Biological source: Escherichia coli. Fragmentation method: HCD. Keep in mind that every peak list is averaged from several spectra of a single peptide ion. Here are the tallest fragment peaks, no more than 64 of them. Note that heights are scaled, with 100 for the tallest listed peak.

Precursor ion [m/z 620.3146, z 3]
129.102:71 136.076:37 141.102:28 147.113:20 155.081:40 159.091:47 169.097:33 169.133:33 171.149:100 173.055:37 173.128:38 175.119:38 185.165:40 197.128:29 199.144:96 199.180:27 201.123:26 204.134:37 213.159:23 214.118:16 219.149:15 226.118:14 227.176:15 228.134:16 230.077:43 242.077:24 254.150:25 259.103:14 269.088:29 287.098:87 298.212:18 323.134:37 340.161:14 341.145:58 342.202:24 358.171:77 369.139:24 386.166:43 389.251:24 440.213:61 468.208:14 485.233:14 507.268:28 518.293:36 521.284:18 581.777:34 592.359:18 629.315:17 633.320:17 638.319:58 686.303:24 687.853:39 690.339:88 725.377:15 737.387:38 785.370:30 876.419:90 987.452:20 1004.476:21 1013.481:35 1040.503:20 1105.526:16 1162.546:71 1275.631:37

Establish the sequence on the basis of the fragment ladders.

Converting the precursor at m/z 620.3146 (3+) to neutral mass gives 1857.922 Da.

y series, C-terminal end first, starting from the mass of water plus a proton (19.018):
y1 147.113: +128.095 = K
y2 204.134: +57.021 = G
y4 389.251: +185.117 = tentatively G + K, order unknown
y5 518.293: +129.042 = E
y6 633.320: +115.027 = D
y7 690.339: +57.019 = G
y8 876.419: +186.080 = W
y9 1004.476: +128.057 = Q
y10 1105.526: +101.050 = T
y11 1162.546: +57.020 = G
y12 1275.631: +113.085 = L/I
Remaining mass between the last y ion and MH+: 583.30 = a gap of unknown composition

Starting from a proton (1.007), the b series reads from the N-terminus:
b2 173.055: +172.048 = tentatively D + G, order unknown
b3 287.098: +114.043 = N
b4 386.166: +99.068 = V
b5 485.233: +99.067 = V

The complement of y 1275.631 lies 99.07 from b 485.233: V

From these steps alone: [172.048 Da]NVVVLGTQWGDE[185.117 Da]GK. Mass does not tell L from I, so L stands for either.

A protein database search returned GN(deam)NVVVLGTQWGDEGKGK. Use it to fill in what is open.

The gap of 172.048 is GN(deam), calculated 172.048.
The gap of 185.117 is GK, calculated 185.116.
Calculated mass 1857.922 Da; observed 1857.922 Da.

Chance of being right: 98%
Fragment ions: y1-H2O at 129.102, y1 at 147.113, imm(W) at 159.091, int VV-CO at 171.149, b2 at 173.055, int VL-CO at 185.165, int VV at 199.144, y2 at 204.134, int VL at 213.159, int NV at 214.118, int N(deam)N at 230.077, a3 at 259.103, b3-H2O at 269.088, b3 at 287.098, int VVV at 298.212, a4 at 358.171, b4-NH3 at 369.139, b4 at 386.166, y4 at 389.251, b5-NH3 at 468.208, b5 at 485.233, y5 at 518.293, y11^2 at 581.777, y12-H2O^2 at 629.315, y6 at 633.320, y12^2 at 638.319, y13^2 at 687.853, y7 at 690.339, y14^2 at 737.387, y8 at 876.419, y9-NH3 at 987.452, y9 at 1004.476, y10 at 1105.526, y11 at 1162.546, y12 at 1275.631